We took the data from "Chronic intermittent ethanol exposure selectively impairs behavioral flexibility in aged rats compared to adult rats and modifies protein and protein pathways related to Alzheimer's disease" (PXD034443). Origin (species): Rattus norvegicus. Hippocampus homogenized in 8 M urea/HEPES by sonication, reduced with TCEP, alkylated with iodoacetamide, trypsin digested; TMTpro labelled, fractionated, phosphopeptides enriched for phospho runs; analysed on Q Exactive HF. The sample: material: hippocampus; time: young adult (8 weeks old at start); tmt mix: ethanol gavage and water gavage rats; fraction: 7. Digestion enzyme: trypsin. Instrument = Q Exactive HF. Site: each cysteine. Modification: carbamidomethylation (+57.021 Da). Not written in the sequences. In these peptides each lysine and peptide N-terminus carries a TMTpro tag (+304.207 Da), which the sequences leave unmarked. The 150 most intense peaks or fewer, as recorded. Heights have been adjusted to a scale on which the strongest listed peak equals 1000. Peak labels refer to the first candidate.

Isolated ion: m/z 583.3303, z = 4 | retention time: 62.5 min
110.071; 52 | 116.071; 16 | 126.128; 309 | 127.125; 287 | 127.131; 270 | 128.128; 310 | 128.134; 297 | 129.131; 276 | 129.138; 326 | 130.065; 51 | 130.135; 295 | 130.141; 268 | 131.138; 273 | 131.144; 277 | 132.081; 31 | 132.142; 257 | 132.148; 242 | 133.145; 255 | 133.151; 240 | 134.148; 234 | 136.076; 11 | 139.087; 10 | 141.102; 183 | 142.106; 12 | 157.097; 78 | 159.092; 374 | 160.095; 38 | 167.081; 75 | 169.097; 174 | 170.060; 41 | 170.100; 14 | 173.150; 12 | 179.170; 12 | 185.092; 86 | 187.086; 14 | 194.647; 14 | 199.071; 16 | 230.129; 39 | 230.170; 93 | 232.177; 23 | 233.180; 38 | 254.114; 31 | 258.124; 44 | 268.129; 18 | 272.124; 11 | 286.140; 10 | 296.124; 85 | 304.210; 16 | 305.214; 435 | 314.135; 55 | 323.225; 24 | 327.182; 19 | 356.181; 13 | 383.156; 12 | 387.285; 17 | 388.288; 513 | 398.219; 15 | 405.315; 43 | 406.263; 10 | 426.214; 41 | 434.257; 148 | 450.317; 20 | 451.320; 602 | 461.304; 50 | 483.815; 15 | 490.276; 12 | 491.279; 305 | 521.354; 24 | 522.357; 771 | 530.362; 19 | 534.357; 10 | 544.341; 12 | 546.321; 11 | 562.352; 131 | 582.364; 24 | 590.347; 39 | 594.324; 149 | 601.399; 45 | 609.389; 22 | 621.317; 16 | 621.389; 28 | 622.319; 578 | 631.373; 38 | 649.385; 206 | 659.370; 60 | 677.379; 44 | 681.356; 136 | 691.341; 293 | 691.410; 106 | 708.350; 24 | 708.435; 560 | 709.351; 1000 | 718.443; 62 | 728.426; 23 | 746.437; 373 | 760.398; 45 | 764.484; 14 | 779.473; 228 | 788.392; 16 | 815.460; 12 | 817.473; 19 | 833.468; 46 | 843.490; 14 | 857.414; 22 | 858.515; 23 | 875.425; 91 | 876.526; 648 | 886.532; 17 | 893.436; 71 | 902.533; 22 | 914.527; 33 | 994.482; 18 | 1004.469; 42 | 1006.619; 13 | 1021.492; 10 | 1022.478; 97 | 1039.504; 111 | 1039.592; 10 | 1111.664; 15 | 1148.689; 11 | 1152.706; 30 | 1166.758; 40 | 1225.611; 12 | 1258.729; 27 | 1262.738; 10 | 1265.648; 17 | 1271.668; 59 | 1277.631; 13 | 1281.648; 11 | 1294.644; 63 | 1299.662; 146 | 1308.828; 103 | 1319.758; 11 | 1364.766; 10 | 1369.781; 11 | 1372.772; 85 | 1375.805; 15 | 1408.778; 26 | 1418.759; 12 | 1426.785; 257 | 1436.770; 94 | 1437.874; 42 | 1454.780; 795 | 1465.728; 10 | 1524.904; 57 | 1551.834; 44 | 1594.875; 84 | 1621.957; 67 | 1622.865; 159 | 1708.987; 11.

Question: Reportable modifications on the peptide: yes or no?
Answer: No modifications to list.

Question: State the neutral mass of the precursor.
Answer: Taking the proton mass 1.00728 off the m/z and then multiplying by 4 gives 2329.292 Da.

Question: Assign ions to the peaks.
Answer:
- y1, 451.320
- y2, 522.357
- y3, 708.435
- y4, 779.473
- y5, 876.526
- y6, 1308.828
- y7, 1437.874
- y8, 1524.904
- y9, 1621.957
- y10, 1708.987
- b1, 434.257
- b2, 491.279
- b3, 622.319
- b4, 709.351
- b6, 893.436
- b7, 1022.478
- b8, 1454.780
- b9, 1551.834
- b10, 1622.865
- y3-17, 691.410
- b4-18, 691.341
- b5-18, 788.392
- b6-18, 875.425
- b7-18, 1004.469
- b8-18, 1436.770
- a1, 406.263
- a3, 594.324
- a4, 681.356
- a7, 994.482
- a8, 1426.785
- a10, 1594.875
- int PA-28, 141.102
- int SP-28, 157.097
- int SP-18, 167.081
- int PA, 169.097
- int SP, 185.092
- int AW-28, 230.129
- int SPS-18, 254.114
- int AW, 258.124
- int SPS, 272.124
- int PSE-18, 296.124
- int PSE, 314.135
- int PAWA, 426.214
- int KP, 530.362
- int EK-28, 534.357
- int EK-18, 544.341
- int EK, 562.352
- int KPA, 601.399
- int SEK-18, 631.373
- int SEK, 649.385
- int PSEK, 746.437
- int PSEKP, 843.490
- int PSEKPA, 914.527
- imm W, 159.092
- intact tag, 305.214
- tag reporter, 126.128
- tag reporter, 127.125
- tag reporter, 127.131
- tag reporter, 128.128
- tag reporter, 128.134
- tag reporter, 129.131
- tag reporter, 129.138
- tag reporter, 130.135
- tag reporter, 130.141
- tag reporter, 131.138
- tag reporter, 131.144
- tag reporter, 132.142
- tag reporter, 132.148
- tag reporter, 133.145
- tag reporter, 133.151
- tag reporter, 134.148
- int PA-28 iso1, 142.106
- imm W iso1, 160.095
- int PA iso1, 170.100

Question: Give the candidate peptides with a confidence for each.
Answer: EGMSPSEKPAWAK, probability 0.99

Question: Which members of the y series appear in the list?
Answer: y1, y2, y3, y4, y5, y6, y7, y8, y9 and y10.